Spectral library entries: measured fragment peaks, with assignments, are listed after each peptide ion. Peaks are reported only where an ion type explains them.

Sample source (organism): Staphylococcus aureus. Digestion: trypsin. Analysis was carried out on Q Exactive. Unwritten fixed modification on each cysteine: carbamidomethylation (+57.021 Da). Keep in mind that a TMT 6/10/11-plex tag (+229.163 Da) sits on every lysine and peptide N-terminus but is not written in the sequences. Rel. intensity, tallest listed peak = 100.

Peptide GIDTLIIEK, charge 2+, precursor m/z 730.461
102.055  8 immonium E
230.170  100 tag ion
287.192  14 b1
372.281  9 a2
376.276  55 y1
400.276  7 b2
505.318  17 y2
515.303  48 b3
616.350  17 b4
618.402  29 y3
721.456  12 parent-H2O++
842.518  38 b6
844.568  7 y5
945.619  25 y6
955.604  18 b7
1060.640  7 y7
1084.649  8 b8
Probability: 0.99

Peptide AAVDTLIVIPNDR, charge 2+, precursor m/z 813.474
112.087  8 immonium R-NH3
158.092  6 y1-NH3
175.119  100 y1
212.103  9 internal PN
230.170  63 tag ion
273.212  24 a1
290.145  5 y2
301.207  48 b1
327.129  8 internal PND
344.249  15 a2
372.244  52 b2
387.162  9 y3-NH3
443.251  4 internal DTLI
443.317  8 a3
471.312  28 b3
484.215  42 y4-NH3
501.241  57 y4
586.339  78 b4
597.297  6 y5-NH3
614.324  16 y5
669.377  7 b5-H2O
687.386  41 b5
713.393  22 y6
772.475  11 a6
782.460  10 b6-H2O
800.470  78 b6
826.477  22 y7
885.558  5 a7
913.554  73 b7
939.561  16 y8
1012.623  62 b8
1040.609  80 y9
1125.707  23 b9
1155.636  36 y10
1254.703  24 y11
1325.740  38 y12
Probability: 0.99

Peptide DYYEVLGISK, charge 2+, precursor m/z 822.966
102.055  10 immonium E
136.076  8 immonium Y
230.170  100 tag ion
345.197  47 b1
376.276  33 y1
463.308  43 y2
480.265  16 a2
508.261  28 b2
576.392  12 y3
633.414  56 y4
643.329  12 a3
671.324  29 b3
746.497  42 y5
772.371  16 a4
800.366  83 b4
813.961  10 parent-H2O++
845.566  25 y6
974.609  17 y7
984.522  6 a6
1012.519  29 b6
1069.540  36 b7
1137.673  14 y8
1182.625  14 b8
1269.653  6 b9
1300.736  14 y9
Probability: 0.99

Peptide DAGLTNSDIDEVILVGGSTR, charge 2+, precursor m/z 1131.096
112.087  7 immonium R-NH3
158.092  6 y1-NH3
175.119  31 y1
230.170  46 tag ion
245.076  9 internal DE
259.139  7 y2-NH3
276.166  7 y2
344.145  5 internal DID
345.196  100 b1
388.239  27 a2
416.233  44 b2
420.219  10 y4
460.214  12 y5-NH3
473.255  71 b3
477.241  63 y5
558.344  46 a4
576.309  31 y6
586.339  74 b4
659.391  7 a5
669.376  10 b5-H2O
672.368  6 y7-NH3
687.386  32 b5
689.393  37 y7
773.435  5 a6
783.418  5 b6-H2O
801.429  27 b6
860.465  5 a7
888.462  13 b7
901.545  26 y9
985.479  7 b8-H2O
1003.488  74 b8
1012.577  6 y10-H2O
1030.588  76 y10
1116.575  26 b9
1122.088  15 parent-H2O++
1145.614  18 y11
1213.582  5 b10-H2O
1231.598  39 b10
1258.698  49 y12
1360.640  31 b11
1373.725  11 y13
1459.709  22 b12
1572.795  12 b13
1675.848  19 y16
1685.879  7 b14
1845.953  9 y18
1846.958  19 y18 isotope
1916.991  14 y19
1917.992  30 y19 isotope
Probability: 0.99

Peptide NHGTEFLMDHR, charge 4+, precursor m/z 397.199
102.055  6 immonium E
104.053  20 immonium M
110.072  45 immonium H
112.087  4 immonium R-NH3
120.081  59 immonium F
175.119  36 y1
203.103  3 internal TE-CO
225.098  2 internal DH-CO
230.170  10 tag ion
231.097  3 internal TE
249.124  2 internal EF-CO
253.093  5 internal DH
261.137  2 b3-NH3++
277.119  2 internal EF
294.167  7 y2-H2O
312.178  100 y2
316.218  5 a1
344.213  22 b1
427.205  11 y3
453.277  23 a2
464.246  4 b2-NH3
481.272  29 b2
510.298  3 a3
538.294  28 b3
540.235  3 y4-H2O
558.246  16 y4
611.346  5 a4
621.331  30 b4-H2O
639.341  28 b4
671.329  4 y5
740.390  13 a5
750.374  33 b5-H2O
768.384  56 b5
818.396  2 y6
887.458  9 a6
897.442  8 b6-H2O
915.452  10 b6
Probability: 0.99